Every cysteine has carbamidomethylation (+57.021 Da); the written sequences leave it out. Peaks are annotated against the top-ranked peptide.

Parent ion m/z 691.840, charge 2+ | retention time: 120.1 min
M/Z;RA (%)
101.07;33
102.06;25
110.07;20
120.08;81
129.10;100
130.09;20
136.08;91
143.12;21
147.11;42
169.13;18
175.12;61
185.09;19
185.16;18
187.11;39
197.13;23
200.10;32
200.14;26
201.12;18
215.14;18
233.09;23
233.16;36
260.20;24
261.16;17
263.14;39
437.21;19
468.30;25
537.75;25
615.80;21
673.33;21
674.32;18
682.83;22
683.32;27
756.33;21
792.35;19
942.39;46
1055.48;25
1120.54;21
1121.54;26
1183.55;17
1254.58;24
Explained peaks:
| m/z | ion |
|---|---|
| 175.12 | y1 |
| 437.21 | y3 |
| 756.33 | y6 |
| 942.39 | y8 |
| 1055.48 | y9 |
| 1183.55 | y10 |
| 1254.58 | y11 |
| 200.14 | b2 |
| 682.83 | precursor-H2O²⁺ |
| 683.32 | precursor-NH3²⁺ |
| 101.07 | Imm-Q |
| 102.06 | Imm-E |
| 120.08 | Imm-F |
Proposed peptide: KAQLGEGFDFDR - confident, 99%
Modifications: none
Molecular formula: C61H91N17O20
Theoretical neutral mass: 1381.6626 Da
Precursor neutral mass: 1381.665 Da

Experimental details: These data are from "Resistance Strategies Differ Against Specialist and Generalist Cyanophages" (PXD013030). Sample conditions: organism: Synechococcus; treatment: cyanophage infection. The proteins were cleaved with trypsin. Acquired on Q Exactive with HCD.